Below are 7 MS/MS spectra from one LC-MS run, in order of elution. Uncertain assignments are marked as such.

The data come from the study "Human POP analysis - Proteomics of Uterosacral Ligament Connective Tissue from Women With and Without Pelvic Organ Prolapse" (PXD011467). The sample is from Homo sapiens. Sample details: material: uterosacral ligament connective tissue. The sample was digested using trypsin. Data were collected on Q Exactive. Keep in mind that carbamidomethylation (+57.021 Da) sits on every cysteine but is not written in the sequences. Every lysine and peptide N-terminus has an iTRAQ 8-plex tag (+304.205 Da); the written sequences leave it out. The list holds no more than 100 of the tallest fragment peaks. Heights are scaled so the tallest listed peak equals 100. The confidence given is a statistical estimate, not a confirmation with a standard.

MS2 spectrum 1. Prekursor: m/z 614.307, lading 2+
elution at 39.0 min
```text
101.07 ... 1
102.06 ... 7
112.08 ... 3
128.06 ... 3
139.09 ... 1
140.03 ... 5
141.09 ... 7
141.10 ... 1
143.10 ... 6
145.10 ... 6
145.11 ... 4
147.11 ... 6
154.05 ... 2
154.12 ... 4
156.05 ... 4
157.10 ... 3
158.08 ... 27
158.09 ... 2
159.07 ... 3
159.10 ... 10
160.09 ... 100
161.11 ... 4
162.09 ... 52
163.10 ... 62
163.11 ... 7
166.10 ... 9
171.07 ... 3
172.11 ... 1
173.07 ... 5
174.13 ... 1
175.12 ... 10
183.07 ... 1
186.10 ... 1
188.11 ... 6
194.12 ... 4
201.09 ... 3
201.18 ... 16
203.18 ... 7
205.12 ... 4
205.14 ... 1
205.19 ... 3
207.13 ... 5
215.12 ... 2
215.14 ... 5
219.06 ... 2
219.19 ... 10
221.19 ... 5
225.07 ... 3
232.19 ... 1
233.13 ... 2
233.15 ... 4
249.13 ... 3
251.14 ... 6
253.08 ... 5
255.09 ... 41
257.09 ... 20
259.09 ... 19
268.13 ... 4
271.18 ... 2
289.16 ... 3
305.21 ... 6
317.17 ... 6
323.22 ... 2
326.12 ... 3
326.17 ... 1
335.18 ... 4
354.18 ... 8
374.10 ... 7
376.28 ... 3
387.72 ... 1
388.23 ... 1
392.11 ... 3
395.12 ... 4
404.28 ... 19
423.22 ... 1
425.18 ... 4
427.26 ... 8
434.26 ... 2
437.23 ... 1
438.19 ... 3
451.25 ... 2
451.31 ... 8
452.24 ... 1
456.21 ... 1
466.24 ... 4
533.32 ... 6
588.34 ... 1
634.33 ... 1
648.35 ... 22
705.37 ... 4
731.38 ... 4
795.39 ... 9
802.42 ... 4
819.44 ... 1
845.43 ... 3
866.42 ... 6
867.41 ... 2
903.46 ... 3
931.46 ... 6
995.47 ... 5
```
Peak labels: b3 at 648.35; b1 at 404.28; b4 at 795.39; y1-18 at 102.06; b5 at 866.42; b6-64 at 931.46; tag ion at 305.21; b2 at 533.32; y2-18 at 215.14; b6 at 995.47; b4-64 at 731.38; y2 at 233.15; b5-64 at 802.42; a1 at 376.28
Candidate: VEDM[Oxidation]AELT
Confidence: 70%
Also possible: something else (prob. 30%)

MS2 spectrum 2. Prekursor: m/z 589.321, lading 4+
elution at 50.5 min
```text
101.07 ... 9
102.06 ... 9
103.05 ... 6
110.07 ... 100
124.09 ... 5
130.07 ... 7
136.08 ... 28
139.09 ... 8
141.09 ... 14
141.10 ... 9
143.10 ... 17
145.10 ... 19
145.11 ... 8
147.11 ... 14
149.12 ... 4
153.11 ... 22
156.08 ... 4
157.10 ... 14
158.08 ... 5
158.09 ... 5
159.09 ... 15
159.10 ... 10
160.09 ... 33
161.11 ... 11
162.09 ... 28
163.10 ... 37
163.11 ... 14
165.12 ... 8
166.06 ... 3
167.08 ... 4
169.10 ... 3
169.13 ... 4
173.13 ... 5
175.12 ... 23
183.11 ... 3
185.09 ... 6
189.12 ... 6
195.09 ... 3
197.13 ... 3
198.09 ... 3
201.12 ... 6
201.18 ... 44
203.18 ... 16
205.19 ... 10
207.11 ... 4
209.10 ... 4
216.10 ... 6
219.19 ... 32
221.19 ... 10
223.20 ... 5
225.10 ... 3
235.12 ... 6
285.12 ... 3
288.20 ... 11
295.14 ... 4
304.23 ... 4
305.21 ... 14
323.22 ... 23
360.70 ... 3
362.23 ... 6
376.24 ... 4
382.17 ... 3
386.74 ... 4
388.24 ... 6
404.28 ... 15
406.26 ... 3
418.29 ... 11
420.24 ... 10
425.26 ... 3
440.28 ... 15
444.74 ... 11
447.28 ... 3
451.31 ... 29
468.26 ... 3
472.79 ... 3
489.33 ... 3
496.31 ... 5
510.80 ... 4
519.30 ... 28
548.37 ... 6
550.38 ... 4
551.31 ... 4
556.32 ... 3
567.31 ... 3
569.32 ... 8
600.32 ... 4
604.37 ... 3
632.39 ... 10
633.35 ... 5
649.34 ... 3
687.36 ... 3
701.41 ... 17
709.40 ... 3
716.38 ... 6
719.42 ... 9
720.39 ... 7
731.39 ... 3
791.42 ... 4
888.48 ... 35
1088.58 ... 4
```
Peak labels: immonium H at 110.07; y8 at 888.48; b2 at 519.30; y1 at 175.12; b4-18 at 701.41; b1 at 404.28; y2 at 288.20; y8^2 at 444.74; b3 at 632.39; immonium Q at 101.07; b4 at 719.42; y6 at 720.39; y5 at 633.35; y1-17 at 158.09; y7 at 791.42; y11-17^2 at 600.32; y10 at 1088.58; y3 at 425.26; y6^2 at 360.70
Candidate: VDLSFSPSQSLPASHAHLR at M+1
Confidence: 99%
Modified residues: only the fixed ones; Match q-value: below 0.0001

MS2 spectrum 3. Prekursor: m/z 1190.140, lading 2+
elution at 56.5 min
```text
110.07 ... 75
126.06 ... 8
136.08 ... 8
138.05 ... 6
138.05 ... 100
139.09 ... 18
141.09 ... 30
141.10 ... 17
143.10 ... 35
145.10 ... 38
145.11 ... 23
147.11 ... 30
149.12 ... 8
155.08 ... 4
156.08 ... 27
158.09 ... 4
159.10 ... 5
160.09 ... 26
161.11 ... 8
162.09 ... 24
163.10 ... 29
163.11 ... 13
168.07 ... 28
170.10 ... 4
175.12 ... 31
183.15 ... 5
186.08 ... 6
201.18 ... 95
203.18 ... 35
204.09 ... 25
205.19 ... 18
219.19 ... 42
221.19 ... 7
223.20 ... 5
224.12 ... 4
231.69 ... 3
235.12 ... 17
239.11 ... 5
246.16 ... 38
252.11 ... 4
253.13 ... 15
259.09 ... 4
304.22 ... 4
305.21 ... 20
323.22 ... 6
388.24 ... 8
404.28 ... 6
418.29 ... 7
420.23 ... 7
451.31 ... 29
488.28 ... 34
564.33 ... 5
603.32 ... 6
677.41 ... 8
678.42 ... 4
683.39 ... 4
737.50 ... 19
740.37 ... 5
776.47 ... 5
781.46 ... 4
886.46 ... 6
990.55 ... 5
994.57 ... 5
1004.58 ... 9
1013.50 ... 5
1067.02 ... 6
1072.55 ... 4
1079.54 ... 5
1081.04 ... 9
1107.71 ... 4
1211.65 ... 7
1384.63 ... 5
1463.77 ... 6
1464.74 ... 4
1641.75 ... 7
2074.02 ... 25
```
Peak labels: immonium H at 110.07; y2 at 246.16; y4 at 488.28; y1 at 175.12; b1 at 737.50; y13 at 1641.75; y5 at 603.32; y8 at 1013.50; y6 at 740.37; y11 at 1384.63; y1-17 at 158.09; b4 at 1107.71
Candidate: KQELEEICHDLEAR at M+1
Confidence: 99%
Modified residues: only the fixed ones; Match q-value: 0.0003

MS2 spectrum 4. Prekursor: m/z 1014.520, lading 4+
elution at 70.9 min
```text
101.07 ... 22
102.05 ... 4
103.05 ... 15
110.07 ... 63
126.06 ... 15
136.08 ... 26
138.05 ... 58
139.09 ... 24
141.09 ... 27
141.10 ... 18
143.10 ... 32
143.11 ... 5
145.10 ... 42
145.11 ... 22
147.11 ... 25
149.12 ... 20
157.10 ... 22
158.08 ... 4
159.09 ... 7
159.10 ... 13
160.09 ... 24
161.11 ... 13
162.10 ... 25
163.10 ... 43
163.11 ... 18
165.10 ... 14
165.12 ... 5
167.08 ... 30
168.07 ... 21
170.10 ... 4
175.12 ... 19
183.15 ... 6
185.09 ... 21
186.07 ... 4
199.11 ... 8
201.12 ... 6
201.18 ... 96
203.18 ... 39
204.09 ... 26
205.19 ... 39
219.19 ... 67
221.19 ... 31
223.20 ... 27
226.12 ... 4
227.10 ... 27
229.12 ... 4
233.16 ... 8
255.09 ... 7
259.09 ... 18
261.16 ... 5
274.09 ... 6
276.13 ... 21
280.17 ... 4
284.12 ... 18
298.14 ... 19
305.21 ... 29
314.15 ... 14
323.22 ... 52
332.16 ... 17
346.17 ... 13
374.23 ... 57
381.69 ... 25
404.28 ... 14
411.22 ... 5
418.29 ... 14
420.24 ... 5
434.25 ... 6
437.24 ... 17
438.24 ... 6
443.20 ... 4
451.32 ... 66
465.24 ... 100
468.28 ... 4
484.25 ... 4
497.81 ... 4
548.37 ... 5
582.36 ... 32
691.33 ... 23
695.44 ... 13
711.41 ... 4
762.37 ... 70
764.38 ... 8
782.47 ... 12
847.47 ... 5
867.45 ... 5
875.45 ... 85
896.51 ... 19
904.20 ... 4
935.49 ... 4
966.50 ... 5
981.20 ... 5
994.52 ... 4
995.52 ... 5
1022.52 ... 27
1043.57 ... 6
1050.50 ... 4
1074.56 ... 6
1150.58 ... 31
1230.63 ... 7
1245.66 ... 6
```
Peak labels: y1 at 451.32; immonium H at 110.07; y2 at 582.36; tag ion at 305.21; immonium Q at 101.07; y5 at 896.51; y3 at 695.44; y4 at 782.47; y8 at 1245.66; y6 at 1043.57; b4-18 at 847.47; b5+i at 995.52; a5 at 966.50; immonium E at 102.05; b5 at 994.52
Candidate: FRCPEAIFQPSFLGIESSGIHETTFNSIMK at M+3
Confidence: 40%
Also possible: FRCPEAIFQ[Deamidated]PSFLGIESSGIHETTFNSIMK at M+2 (prob. 30%); something else (prob. 30%)
The 1 Da shift has two readings: isotope or deamidation.

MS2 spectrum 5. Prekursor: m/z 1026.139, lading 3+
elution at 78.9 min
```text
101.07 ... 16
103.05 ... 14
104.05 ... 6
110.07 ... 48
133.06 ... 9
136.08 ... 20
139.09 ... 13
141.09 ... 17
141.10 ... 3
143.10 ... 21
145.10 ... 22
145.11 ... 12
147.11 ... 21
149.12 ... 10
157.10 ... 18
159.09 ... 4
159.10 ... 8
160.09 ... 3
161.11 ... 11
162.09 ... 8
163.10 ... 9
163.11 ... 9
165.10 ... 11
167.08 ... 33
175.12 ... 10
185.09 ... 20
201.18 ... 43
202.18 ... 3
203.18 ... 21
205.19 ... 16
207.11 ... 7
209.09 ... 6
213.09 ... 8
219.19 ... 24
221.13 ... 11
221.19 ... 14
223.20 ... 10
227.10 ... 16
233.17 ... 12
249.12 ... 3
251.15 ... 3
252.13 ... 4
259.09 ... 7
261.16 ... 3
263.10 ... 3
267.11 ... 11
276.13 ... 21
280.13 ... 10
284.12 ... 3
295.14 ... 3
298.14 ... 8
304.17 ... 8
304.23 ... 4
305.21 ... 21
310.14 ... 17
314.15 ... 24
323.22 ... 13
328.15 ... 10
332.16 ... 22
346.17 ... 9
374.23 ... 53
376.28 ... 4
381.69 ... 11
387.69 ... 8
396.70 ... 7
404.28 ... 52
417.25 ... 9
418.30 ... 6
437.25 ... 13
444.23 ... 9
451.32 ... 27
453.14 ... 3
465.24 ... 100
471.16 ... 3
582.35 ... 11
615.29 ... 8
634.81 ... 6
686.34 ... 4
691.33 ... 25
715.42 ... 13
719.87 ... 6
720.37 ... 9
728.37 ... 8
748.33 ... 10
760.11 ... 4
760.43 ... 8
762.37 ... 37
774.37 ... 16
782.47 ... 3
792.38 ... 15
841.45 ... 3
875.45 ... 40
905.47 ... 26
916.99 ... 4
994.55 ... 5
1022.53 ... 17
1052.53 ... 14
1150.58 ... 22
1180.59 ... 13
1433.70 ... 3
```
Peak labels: b1 at 465.24; immonium H at 110.07; b5 at 875.45; b4 at 762.37; b3 at 691.33; internal-PSF-18 at 314.15; internal-PSF at 332.16; b7 at 1150.58; b6 at 1022.53; immonium Q at 101.07; a1 at 437.25; y6 at 748.33; y2 at 280.13; y1 at 133.06; internal-PEA at 298.14; immonium M at 104.05; y2-17 at 263.10
Candidate: CPEALFQPSFLGMESCGIHETTFN
Confidence: 85%
Also possible: something else (prob. 15%)
Modified residues: only the fixed ones; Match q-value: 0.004

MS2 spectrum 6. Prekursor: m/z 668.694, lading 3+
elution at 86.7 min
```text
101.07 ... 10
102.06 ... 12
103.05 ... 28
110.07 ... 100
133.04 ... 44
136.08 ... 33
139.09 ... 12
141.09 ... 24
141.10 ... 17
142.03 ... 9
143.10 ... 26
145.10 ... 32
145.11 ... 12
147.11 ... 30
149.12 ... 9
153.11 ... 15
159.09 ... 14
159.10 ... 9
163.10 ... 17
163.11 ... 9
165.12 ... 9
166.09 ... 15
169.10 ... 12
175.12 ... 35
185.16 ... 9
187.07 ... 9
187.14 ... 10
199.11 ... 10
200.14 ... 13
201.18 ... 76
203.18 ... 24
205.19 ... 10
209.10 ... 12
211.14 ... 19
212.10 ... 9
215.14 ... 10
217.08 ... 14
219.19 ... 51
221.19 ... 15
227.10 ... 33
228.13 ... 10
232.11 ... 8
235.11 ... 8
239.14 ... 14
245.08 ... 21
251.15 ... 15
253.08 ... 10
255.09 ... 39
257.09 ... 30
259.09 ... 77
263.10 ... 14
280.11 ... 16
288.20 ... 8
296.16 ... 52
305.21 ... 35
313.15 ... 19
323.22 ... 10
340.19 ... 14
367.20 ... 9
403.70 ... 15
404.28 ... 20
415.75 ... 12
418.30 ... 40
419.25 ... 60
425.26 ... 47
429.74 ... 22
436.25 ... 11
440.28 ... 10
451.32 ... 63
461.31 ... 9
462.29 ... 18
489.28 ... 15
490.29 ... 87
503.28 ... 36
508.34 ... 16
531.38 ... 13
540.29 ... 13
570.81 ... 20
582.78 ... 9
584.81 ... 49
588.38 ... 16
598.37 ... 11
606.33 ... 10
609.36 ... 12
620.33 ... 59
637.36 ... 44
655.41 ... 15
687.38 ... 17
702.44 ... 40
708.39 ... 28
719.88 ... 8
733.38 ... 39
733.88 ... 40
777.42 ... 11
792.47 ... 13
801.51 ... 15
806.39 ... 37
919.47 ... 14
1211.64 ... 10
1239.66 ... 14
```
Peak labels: immonium H at 110.07; b7^2 at 620.33; b6^2 at 584.81; b9^2+i at 733.88; b9^2 at 733.38; b5^2 at 503.28; tag ion at 305.21; immonium Y at 136.08; b4^2 at 429.74; y2 at 313.15; y1 at 166.09; b7 at 1239.66; immonium E at 102.06; b2 at 598.37; b1 at 461.31
Candidate: RHPYFYAPELLFF
Confidence: 95%
Modified residues: only the fixed ones; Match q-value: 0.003

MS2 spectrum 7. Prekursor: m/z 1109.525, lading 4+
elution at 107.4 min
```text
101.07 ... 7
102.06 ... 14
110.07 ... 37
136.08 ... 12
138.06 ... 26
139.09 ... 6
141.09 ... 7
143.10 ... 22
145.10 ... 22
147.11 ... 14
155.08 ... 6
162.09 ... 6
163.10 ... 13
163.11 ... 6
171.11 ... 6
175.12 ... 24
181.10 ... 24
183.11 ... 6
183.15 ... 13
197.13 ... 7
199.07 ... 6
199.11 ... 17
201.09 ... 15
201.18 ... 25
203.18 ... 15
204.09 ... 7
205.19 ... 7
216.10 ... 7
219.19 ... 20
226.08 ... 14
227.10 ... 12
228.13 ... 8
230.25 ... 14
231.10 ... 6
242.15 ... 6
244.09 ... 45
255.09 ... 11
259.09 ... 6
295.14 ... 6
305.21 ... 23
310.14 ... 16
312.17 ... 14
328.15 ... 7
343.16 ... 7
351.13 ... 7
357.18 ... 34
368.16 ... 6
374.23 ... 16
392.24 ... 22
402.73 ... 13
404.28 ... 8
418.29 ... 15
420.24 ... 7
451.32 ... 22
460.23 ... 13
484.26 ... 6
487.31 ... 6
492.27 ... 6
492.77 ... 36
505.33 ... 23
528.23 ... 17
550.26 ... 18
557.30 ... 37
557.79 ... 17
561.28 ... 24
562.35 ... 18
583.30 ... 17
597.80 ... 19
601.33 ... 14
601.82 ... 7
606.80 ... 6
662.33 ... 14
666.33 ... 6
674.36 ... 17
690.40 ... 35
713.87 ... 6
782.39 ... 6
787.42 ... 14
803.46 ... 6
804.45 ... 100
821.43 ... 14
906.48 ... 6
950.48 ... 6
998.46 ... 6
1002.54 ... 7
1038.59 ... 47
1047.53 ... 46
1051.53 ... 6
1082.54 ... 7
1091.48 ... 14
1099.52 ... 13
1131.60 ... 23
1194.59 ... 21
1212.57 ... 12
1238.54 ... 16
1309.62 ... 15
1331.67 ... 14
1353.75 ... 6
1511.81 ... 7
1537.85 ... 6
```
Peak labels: b5 at 804.45; b4 at 690.40; y1 at 175.12; b8 at 1131.60; tag ion at 305.21; b2 at 505.33; b1 at 392.24; b3 at 562.35; internal-PTEAE at 528.23; internal-PTE-18 at 310.14; b33^3 at 1309.62; b10 at 1331.67; immonium E at 102.06; b5-17 at 787.42; b7 at 1002.54; internal-PTE at 328.15; immonium Q at 101.07; b2-18 at 487.31; y18-17^2 at 998.46
Candidate: SLGQNPTEAELRDMMSEIDRDGNGTVDFPEFLGMMAR at M+1
Confidence: 70%
Also possible: SLGQNPTEAELRDMMSEIDRDGN[Deamidated]GTVDFPEFLGMMAR (prob. 20%)
The 1 Da shift has two readings: isotope or deamidation.